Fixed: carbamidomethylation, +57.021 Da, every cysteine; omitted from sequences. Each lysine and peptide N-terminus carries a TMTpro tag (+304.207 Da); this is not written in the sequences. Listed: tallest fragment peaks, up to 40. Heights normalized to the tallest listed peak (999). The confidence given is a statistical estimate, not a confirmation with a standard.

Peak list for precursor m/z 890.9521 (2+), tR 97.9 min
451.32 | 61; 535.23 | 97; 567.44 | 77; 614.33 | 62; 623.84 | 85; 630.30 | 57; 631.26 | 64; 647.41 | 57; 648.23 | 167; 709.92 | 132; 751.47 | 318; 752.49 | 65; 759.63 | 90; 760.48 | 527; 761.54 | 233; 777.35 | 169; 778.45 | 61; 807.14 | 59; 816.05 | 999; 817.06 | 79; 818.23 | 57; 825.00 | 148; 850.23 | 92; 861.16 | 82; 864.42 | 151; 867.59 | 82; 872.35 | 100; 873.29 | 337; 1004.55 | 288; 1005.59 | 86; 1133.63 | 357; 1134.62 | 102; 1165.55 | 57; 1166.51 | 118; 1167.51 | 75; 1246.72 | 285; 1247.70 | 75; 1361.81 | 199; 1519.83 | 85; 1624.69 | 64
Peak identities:
y(5): 535.23
y(6) +L: 648.23
y(7) +E: 777.35
b(3) +LDN: 647.41
b(4) +L: 760.48
b(6) +ML: 1004.55
b(7) +E: 1133.63
b(8) +L: 1246.72
b(9) +D: 1361.81
b(11) +GT: 1519.83
y(6)-NH3: 631.26
y(8)-H2O: 872.35
b(4) iso1: 761.54
y(7) iso1: 778.45
b(6) iso1: 1005.59
b(8) iso1: 1247.70
Putative peptide: LDNLMLELDGTEN
Confidence: 99%
Modified residues: only the fixed ones
Molecular formula: C69[13C]7H126N16[15N]2O28S
Share of listed intensity explained: 45%
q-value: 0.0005
Taxon: Homo sapiens

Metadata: Organism: Homo sapiens. Sample details: material: retina (macular punch inferior to fovea); mixed in multiplex: post-mortem interval 12 h and 18 h, 7 donors; fraction: high pH fraction 22% acetonitrile. Proteins were cut into peptides with trypsin. Fragmentation was carried out by CID, with Orbitrap Eclipse as the instrument. MS2 resolution: low (0.5 m/z tolerance).